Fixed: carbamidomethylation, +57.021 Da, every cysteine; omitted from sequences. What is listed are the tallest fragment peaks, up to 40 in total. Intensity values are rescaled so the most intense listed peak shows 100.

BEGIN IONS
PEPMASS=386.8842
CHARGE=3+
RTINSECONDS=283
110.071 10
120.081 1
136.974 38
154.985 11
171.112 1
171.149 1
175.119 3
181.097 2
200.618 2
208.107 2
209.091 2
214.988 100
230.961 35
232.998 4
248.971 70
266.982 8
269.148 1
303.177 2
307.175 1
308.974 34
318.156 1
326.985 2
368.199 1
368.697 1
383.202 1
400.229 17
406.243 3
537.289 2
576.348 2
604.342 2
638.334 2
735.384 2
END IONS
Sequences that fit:
1) QPVVPTHPGAR | very strong
Backbone bonds with an ion: 6 of 10
Precursor neutral mass: 1157.631 Da
Stretches of unproven order: Q1-V4, G9-A10
Annotated peaks: y1 175.119; y3 303.177; y4 400.229; y4^2+ 200.618; y5 537.289; y5^2+ 269.148; y6 638.334; y7 735.384; y7^2+ 368.199; y4-NH3 383.202; b2-H2O 208.107; b2-NH3 209.091; b3-H2O 307.175; b4-H2O 406.243; b6-H2O 604.342; imm. H 110.071

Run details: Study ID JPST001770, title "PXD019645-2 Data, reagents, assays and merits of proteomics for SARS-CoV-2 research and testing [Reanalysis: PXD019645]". Protease for the digest: trypsin. Instrument for these spectra: Orbitrap Fusion Lumos.